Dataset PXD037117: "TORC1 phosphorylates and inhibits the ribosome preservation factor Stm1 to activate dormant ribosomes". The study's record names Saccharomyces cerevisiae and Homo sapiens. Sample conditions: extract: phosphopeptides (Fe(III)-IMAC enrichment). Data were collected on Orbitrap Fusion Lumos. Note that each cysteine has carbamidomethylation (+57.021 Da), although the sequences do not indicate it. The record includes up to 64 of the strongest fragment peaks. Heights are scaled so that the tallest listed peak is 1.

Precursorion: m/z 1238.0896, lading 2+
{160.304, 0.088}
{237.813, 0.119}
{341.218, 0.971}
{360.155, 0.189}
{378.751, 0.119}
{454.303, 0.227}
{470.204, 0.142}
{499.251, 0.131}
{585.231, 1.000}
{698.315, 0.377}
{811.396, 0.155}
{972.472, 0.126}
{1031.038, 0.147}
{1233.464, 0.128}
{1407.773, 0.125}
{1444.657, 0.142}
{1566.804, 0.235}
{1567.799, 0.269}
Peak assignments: none made
Top hit: no peptide assigned
Precursor neutral mass: 2474.165 Da